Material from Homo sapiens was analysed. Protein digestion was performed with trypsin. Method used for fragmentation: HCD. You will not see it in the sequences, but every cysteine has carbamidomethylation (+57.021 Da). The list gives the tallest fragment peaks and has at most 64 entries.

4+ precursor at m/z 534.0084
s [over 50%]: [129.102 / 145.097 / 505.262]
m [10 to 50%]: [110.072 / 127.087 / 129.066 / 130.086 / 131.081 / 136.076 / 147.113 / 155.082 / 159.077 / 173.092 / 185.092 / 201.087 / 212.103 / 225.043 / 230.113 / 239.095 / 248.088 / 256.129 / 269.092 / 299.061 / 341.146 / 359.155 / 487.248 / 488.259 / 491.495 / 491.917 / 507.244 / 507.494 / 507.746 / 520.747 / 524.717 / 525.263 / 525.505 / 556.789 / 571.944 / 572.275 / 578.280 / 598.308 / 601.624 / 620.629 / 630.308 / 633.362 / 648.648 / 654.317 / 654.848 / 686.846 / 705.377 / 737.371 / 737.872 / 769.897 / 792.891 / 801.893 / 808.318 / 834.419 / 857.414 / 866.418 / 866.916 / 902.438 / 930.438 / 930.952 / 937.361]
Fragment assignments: y1 147.11, y5 505.26, y6 633.36, y9 2+ 488.26, y10 2+ 556.79, y11 2+ 630.31, y12 2+ 686.85, y13 2+ 737.37, y13 3+ 491.92, y14 2+ 801.89, y15 2+ 866.42, y16 3+ 601.62, y17 2+ 930.44, y17 3+ 620.63, y18 3+ 654.32, b2 173.09, y1-H2O 129.10, y1-NH3 130.09, y5-H2O 487.25, y11-CH4SO 2+ 598.31, y12-CH4SO 2+ 654.85, y13-CH4SO 2+ 705.38, y14-CH4SO 2+ 769.90, y14-H2O 2+ 792.89, y15-CH4SO 2+ 834.42, y15-H2O 2+ 857.41, b2-H2O 155.08, b3-H2O 256.13, a2 145.10, GA internal 129.07, TG-CO internal 131.08, TG internal 159.08, PS internal 185.09, AE internal 201.09, TGA-H2O internal 212.10, TGA internal 230.11, TGAE internal 359.16, Imm-H 110.07, y13 2+ M+1 737.87, y15 2+ M+1 866.92
Likeliest peptide: ATTGAEETLM(ox)HDQVKPSSSK (confident, 99%)
PTMs: oxidation on M10
Molecular formula: C87H145N25O35S
Theoretical neutral mass: 2132.0056 Da
Matched intensity: 71%
Backbone bonds with an ion: 13 of 19
Protein: Dual E2 ubiquitin-conjugating enzyme/E3 ubiquitin-protein ligase BIRC6 (BIRC6, Q9NR09)
Protein positions: 4830-4849
Taxon: Homo sapiens
Precursor neutral mass: 2132.004 Da
Residues whose order the peaks leave open: A1-T2, D12-V14, P16-S19